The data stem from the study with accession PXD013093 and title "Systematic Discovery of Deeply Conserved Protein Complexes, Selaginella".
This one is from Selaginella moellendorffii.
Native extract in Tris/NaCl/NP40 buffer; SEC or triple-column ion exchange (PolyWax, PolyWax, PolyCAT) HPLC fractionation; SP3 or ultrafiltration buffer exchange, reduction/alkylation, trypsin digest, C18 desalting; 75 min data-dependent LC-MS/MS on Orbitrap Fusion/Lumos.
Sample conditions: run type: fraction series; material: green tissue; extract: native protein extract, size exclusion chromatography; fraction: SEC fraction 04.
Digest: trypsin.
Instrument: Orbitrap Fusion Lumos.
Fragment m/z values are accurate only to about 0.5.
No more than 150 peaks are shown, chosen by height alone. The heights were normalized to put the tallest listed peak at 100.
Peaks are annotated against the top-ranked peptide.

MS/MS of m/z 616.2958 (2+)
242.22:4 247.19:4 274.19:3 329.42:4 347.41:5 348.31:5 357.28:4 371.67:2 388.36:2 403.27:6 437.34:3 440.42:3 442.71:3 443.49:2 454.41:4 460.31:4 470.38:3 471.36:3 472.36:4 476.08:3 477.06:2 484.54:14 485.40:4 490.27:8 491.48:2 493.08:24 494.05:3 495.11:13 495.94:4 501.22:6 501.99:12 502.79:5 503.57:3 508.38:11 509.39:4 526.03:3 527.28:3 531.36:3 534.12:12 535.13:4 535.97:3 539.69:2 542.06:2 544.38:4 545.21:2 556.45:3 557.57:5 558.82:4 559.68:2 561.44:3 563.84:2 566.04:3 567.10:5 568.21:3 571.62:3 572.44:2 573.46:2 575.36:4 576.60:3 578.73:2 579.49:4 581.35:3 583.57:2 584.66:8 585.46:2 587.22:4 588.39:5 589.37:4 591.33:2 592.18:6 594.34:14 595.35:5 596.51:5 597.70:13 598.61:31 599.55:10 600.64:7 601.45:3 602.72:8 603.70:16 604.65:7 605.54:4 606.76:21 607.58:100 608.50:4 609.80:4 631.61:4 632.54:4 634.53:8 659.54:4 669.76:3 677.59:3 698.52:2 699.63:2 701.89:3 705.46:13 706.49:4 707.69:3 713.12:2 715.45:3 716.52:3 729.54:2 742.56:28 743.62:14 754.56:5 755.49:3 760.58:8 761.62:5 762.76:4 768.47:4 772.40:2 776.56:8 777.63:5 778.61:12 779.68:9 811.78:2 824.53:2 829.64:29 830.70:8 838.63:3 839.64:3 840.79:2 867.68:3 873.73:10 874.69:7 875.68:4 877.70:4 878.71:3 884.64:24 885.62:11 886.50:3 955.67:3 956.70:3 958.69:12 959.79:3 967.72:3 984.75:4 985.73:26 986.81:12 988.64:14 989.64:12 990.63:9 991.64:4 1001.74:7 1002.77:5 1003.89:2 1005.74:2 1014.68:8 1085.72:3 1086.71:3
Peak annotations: y3 +EAK at 347.41, y7 at 742.56, y8 +S at 829.64, y9 +E at 958.69, b3 +SGE at 274.19, b4 +E at 403.27, b5 +S at 490.27, b8 +PNA at 772.40, b10 +LE at 1014.68, b11 +A at 1085.72, b5-H2O at 472.36, parent-H2O²⁺ at 607.58, y7 iso1 at 743.62, y8 iso1 at 830.70, y9 iso1 at 959.79
Top hit: SGEESPNALEAK
Confidence in the match: 99%
Mods: none; Chemical formula: C50H82N14O22; Share of listed intensity explained: 24%; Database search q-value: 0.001; Neutral mass: 1230.577 Da; Stretches of unproven order: S1-E3, P6-A8